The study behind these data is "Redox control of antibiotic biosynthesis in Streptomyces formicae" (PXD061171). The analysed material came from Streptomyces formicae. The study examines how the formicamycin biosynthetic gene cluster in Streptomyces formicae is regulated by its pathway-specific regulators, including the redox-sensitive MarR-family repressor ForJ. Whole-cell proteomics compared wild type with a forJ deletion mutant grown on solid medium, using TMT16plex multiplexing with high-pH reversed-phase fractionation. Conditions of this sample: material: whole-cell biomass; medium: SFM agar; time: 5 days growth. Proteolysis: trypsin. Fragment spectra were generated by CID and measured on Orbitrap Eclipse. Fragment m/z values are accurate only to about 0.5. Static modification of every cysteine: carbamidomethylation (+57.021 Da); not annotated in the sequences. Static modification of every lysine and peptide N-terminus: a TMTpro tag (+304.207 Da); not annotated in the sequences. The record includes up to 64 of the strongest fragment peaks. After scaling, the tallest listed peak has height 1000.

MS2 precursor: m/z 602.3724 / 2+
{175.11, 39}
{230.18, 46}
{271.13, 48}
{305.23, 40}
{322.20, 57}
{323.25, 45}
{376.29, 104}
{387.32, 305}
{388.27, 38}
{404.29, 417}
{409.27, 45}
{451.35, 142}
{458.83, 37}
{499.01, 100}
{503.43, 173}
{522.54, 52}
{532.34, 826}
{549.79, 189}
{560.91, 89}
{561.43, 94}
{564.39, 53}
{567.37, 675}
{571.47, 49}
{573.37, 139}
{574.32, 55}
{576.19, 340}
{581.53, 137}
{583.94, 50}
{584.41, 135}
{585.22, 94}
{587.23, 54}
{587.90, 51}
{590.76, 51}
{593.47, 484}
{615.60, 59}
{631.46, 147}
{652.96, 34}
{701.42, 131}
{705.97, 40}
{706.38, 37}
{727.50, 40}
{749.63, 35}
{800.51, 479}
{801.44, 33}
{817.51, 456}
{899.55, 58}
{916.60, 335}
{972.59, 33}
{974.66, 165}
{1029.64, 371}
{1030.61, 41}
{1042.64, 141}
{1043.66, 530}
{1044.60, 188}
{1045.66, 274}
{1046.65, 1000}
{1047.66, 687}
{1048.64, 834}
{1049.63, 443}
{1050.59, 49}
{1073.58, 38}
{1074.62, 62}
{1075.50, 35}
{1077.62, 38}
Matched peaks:
  175.11 y1
  387.32 y3
  573.37 y5
  701.42 y6
  800.51 y7
  404.29 b1
  503.43 b2
  631.46 b3
  817.51 b5
  916.60 b6
  1029.64 b7
  271.13 y2-NH3
  899.55 b6-NH3
  376.29 a1
  593.47 p-H2O++
  388.27 y3 M+1
  574.32 y5 M+1
  801.44 y7 M+1
  1030.61 b7 M+1
Shortlist:
  VVQGEVIR (prob. 99%)
Order not fixed by the main ion series: G4-E5